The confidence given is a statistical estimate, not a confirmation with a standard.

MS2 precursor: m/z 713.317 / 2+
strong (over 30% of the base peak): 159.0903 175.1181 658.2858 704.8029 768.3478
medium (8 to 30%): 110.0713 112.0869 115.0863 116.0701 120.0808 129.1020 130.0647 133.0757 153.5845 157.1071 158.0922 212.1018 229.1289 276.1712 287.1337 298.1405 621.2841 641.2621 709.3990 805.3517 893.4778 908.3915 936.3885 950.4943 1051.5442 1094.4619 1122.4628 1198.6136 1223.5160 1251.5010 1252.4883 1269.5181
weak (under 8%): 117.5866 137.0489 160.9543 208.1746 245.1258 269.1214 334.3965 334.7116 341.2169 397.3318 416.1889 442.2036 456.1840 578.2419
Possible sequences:
* RGSGQGDFMWER | 99%
Modifications: none
Elemental formula: C60H88N20O19S
Bonds covered: 6 of 11
Source protein: Putative Tn7-like transposition protein C (NITMOv2_0118, A0A0K2G6J0)
Species: Nitrospira moscoviensis
Observed mass: 1424.619 Da
Stretches of unproven order: G2-D7
Annotated peaks: 175.1181 = y1 +R | 621.2841 = y4 +MWE | 768.3478 = y5 +F | 1269.5181 = y11 | 658.2858 = b7 | 805.3517 = b8 +F | 936.3885 = b9 +M | 1122.4628 = b10 +W | 1251.5010 = b11 +E | 157.1071 = y1-H2O | 158.0922 = y1-NH3 | 287.1337 = y2-NH3 | 1252.4883 = y11-NH3 | 641.2621 = b7-NH3 | 908.3915 = a9 | 1223.5160 = a11 | 704.8029 = parent-NH3++ | 112.0869 = immonium R-NH3 | 120.0808 = immonium F | 159.0903 = immonium W

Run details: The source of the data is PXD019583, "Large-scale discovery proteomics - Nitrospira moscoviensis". The sample derives from Nitrospira moscoviensis. The sample: run type: fraction series; strain: M-1; genome: NZ_CP011801.1; material: cells; medium: NOB mineral salts medium with nitrite; setting: membrane bioreactor, steady state; extract: soluble protein fraction, high pH reversed-phase fractionated; fraction: high pH fraction 4. Protease for the digest: trypsin. Instrument of acquisition: Q Exactive.